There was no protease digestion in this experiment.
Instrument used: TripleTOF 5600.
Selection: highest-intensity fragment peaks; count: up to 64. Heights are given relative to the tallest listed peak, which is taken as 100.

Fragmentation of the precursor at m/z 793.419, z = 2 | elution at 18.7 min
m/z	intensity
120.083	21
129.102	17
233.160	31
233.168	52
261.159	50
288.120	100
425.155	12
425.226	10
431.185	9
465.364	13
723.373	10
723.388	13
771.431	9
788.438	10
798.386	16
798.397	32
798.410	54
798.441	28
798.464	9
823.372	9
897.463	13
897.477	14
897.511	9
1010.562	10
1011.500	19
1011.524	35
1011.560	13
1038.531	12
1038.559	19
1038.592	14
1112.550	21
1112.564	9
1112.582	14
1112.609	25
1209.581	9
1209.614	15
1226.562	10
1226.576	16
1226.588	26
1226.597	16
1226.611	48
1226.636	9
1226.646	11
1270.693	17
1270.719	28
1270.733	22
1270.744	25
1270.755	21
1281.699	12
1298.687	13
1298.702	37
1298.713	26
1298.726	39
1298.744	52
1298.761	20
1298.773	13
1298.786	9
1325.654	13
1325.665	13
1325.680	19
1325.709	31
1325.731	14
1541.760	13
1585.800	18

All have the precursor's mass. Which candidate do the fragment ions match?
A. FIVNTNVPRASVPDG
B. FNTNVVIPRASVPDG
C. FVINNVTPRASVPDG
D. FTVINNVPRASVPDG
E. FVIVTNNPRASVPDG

Answer A: FIVNTNVPRASVPDG. Matched b and y ions stand at 11 for A, 6 for B, 7 for C, 7 for D and 6 for E.

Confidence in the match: very strong
Identified fragments:
  288.120 y3
  798.410 y8
  897.477 y9
  1011.524 y10
  1112.564 y11
  1226.611 y12
  1325.680 y13
  261.159 b2
  788.438 b7
  1112.609 b10
  1298.726 b12
  1209.581 y12-NH3
  1281.699 b12-NH3
  233.168 a2
  1270.719 a12
  120.083 imm F